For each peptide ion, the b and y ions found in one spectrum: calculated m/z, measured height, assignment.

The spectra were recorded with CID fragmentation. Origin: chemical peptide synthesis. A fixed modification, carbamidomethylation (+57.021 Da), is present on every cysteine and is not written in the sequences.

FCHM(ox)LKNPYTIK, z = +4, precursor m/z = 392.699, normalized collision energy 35
m/z 130.60; i 6; assignment y2++
m/z 147.11; i 13; assignment y1+
m/z 181.13; i 1; assignment y3++
m/z 223.09; i 5; assignment b3++
m/z 260.20; i 6; assignment y2+
m/z 296.60; i 3; assignment b4++
m/z 308.11; i 6; assignment b2+
m/z 311.18; i 35; assignment y5++
m/z 316.48; i 1; assignment b7+++
m/z 326.20; i 2; assignment y8+++
m/z 348.83; i 6; assignment b8+++
m/z 353.15; i 2; assignment b5++
m/z 361.24; i 100; assignment y3+
m/z 368.21; i 5; assignment y6++
m/z 375.21; i 12; assignment y9+++
m/z 403.18; i 3; assignment b9+++
m/z 417.19; i 12; assignment b6++
m/z 420.90; i 9; assignment y10+++
m/z 432.25; i 3; assignment y7++
m/z 436.87; i 12; assignment b10+++
m/z 445.17; i 10; assignment b3+
m/z 474.21; i 40; assignment b7++
m/z 474.56; i 66; assignment b11+++
m/z 488.79; i 4; assignment y8++
m/z 522.74; i 35; assignment b8++
m/z 524.31; i 8; assignment y4+
m/z 562.31; i 4; assignment y9++
m/z 604.27; i 7; assignment b9++
m/z 621.36; i 4; assignment y5+
m/z 654.80; i 9; assignment b10++
m/z 705.28; i 2; assignment b5+

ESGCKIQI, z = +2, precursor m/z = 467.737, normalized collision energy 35
m/z 217.08; i 15; assignment b2+
m/z 251.17; i 7; assignment y4++
m/z 260.16; i 22; assignment y2+
m/z 331.19; i 5; assignment y5++
m/z 338.16; i 15; assignment b6++
m/z 359.70; i 10; assignment y6++
m/z 373.24; i 10; assignment y3+
m/z 402.19; i 100; assignment b7++
m/z 403.22; i 39; assignment y7++
m/z 434.13; i 5; assignment b4+
m/z 501.34; i 20; assignment y4+
m/z 562.23; i 7; assignment b5+
m/z 675.31; i 54; assignment b6+
m/z 718.39; i 10; assignment y6+
m/z 803.37; i 29; assignment b7+
m/z 805.42; i 7; assignment y7+

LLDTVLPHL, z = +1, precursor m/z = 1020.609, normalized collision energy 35
m/z 342.20; i 3; assignment b3+
m/z 366.21; i 100; assignment y3+
m/z 479.30; i 20; assignment y4+
m/z 542.32; i 14; assignment b5+
m/z 578.37; i 6; assignment y5+
m/z 655.40; i 16; assignment b6+
m/z 679.41; i 23; assignment y6+
m/z 752.46; i 3; assignment b7+
m/z 794.44; i 11; assignment y7+
m/z 889.51; i 48; assignment b8+
m/z 907.52; i 8; assignment y8+

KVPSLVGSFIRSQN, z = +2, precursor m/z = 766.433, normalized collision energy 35
m/z 228.17; i 2; assignment b2+
m/z 261.12; i 2; assignment y2+
m/z 341.22; i 2; assignment b7++
m/z 348.15; i 2; assignment y3+
m/z 412.26; i 1; assignment b4+
m/z 426.22; i 1; assignment y7++
m/z 504.25; i 11; assignment y4+
m/z 514.81; i 2; assignment b10++
m/z 525.34; i 3; assignment b5+
m/z 560.81; i 2; assignment y10++
m/z 592.86; i 2; assignment b11++
m/z 604.33; i 1; assignment y11++
m/z 617.34; i 13; assignment y5+
m/z 624.41; i 8; assignment b6+
m/z 636.38; i 5; assignment b12++
m/z 652.85; i 100; assignment y12++
m/z 681.43; i 4; assignment b7+
m/z 700.41; i 27; assignment b13++
m/z 702.39; i 21; assignment y13++
m/z 851.44; i 10; assignment y7+
m/z 908.46; i 45; assignment y8+
m/z 915.53; i 4; assignment b9+
m/z 1007.53; i 23; assignment y9+
m/z 1028.61; i 5; assignment b10+
m/z 1120.61; i 5; assignment y10+
m/z 1184.71; i 3; assignment b11+
m/z 1207.64; i 4; assignment y11+
m/z 1271.75; i 2; assignment b12+
m/z 1304.70; i 33; assignment y12+
m/z 1403.76; i 4; assignment y13+

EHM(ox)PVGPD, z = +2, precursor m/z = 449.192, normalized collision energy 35
m/z 231.10; i 44; assignment y2+
m/z 267.11; i 3; assignment b2+
m/z 288.12; i 100; assignment y3+
m/z 382.67; i 7; assignment b7++
m/z 387.19; i 1; assignment y4+
m/z 414.14; i 10; assignment b3+
m/z 484.24; i 11; assignment y5+
m/z 610.27; i 60; assignment b5+
m/z 631.28; i 5; assignment y6+
m/z 667.29; i 24; assignment b6+

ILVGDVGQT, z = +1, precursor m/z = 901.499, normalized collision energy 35
m/z 326.24; i 7; assignment b3+
m/z 383.27; i 4; assignment b4+
m/z 404.21; i 4; assignment y4+
m/z 498.29; i 24; assignment b5+
m/z 576.26; i 19; assignment y6+
m/z 597.36; i 49; assignment b6+
m/z 654.38; i 16; assignment b7+
m/z 675.33; i 39; assignment y7+
m/z 782.44; i 100; assignment b8+
m/z 788.41; i 25; assignment y8+